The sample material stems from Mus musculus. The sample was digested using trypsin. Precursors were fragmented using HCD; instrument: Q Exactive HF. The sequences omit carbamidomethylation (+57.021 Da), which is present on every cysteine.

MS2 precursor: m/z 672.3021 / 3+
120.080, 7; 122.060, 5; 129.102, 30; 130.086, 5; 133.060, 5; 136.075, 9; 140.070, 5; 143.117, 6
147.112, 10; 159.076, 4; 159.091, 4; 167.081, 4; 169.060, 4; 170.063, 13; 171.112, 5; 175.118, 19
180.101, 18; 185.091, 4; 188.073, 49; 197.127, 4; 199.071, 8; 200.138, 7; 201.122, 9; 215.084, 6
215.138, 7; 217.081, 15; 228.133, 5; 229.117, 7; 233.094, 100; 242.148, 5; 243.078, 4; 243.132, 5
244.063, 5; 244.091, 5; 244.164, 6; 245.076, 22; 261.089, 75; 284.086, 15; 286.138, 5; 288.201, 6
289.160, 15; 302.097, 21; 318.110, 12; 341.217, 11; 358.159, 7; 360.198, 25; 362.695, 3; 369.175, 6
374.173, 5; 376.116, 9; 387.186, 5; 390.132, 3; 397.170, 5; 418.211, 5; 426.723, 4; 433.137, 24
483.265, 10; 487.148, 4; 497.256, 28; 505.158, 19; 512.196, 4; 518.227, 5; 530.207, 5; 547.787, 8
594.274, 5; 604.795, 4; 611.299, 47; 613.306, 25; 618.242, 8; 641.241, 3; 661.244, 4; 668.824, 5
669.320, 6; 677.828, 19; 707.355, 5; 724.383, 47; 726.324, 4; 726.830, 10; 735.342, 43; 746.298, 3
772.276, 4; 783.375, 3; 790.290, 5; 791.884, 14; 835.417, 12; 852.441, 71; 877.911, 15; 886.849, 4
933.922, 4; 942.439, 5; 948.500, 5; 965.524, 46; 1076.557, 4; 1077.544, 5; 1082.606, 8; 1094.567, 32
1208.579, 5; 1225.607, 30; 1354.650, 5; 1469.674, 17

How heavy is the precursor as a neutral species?
2013.884 Da, obtained as 3 × (m/z − 1.00728).

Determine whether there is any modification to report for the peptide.
Modified: yes (deamidation on N6).

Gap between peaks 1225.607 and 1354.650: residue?
gap=129.043; residue=glutamate (E); residue mass=129.043

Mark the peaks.
175.118 (y1), 289.160 (y2), 360.198 (y3), 497.256 (y4), 611.299 (y5), 724.383 (y6), 362.695 (y6++), 852.441 (y7), 426.723 (y7++), 965.524 (y8), 483.265 (y8++), 1094.567 (y9), 547.787 (y9++), 1225.607 (y10), 613.306 (y10++), 1354.650 (y11), 677.828 (y11++), 1469.674 (y12), 735.342 (y12++), 791.884 (y13++), 877.911 (y15++), 261.089 (b2), 318.110 (b3), 433.137 (b4), 661.244 (b6), 790.290 (b7), 594.274 (y5-NH3), 707.355 (y6-NH3), 835.417 (y7-NH3), 418.211 (y7-NH3++), 948.500 (y8-NH3), 1076.557 (y9-H2O), 1077.544 (y9-NH3), 1208.579 (y10-NH3), 604.795 (y10-NH3++), 668.824 (y11-H2O++), 669.320 (y11-NH3++), 726.830 (y12-NH3++), 783.375 (y13-NH3++), 933.922 (y16-NH3++), 243.078 (b2-H2O), 772.276 (b7-H2O), 233.094 (a2), 200.138 (internal LN-CO), 201.122 (internal DL-CO), 215.138 (internal EI-CO), 217.081 (internal N(+0.98)E-CO), 228.133 (internal LN), 229.117 (internal DL), 242.148 (internal IQ), 243.132 (internal EI), 245.076 (internal N(+0.98)E), 284.086 (internal EGD-H2O), 286.138 (internal GDL), 302.097 (internal EGD), 358.159 (internal LN(+0.98)E), 374.173 (internal MEI), 376.116 (internal N(+0.98)EM), 390.132 (internal EME), 505.158 (internal N(+0.98)EME)

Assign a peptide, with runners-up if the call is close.
MEGDLN(+0.98)EMEIQLNHANR
How sure: secure, 99%
Other possibilities: nothing close